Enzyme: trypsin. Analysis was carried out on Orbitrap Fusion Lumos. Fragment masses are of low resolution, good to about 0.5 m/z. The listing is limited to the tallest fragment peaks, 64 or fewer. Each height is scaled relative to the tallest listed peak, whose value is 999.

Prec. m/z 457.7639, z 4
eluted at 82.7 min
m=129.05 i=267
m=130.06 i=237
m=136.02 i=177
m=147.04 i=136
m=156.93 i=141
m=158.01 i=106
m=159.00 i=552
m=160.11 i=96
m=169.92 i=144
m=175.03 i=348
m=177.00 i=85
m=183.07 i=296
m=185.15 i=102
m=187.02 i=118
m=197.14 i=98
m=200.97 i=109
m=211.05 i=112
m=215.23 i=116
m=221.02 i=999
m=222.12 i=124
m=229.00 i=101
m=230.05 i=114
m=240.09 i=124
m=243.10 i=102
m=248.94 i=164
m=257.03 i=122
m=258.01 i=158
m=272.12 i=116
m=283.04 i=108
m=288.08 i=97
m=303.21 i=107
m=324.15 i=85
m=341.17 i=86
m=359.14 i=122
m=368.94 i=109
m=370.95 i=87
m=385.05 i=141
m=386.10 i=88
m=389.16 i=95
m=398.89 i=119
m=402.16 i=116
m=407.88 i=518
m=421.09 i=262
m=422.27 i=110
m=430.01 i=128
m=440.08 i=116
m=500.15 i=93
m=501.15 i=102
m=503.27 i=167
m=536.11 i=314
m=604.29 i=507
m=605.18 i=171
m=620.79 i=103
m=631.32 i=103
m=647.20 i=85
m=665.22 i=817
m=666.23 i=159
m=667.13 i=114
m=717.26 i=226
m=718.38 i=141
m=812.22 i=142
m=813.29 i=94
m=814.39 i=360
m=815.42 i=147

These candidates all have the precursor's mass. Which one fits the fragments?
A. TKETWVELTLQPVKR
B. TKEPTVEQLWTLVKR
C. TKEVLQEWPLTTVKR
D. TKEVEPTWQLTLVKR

The answer is C. Tally of matched b and y ions: 9 for A, 7 for B, 13 for C and 6 for D.

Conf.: 99%
Ion assignments:
immonium W 159.00
y1+ 175.03
b2+ 230.05
y2+ 303.21
b3+ 359.14
y3+ 402.16
y7++ 407.88
y4+ 503.27
y5+ 604.29
y5+ isotope 605.18
y7+ 814.39
y7+ isotope 815.42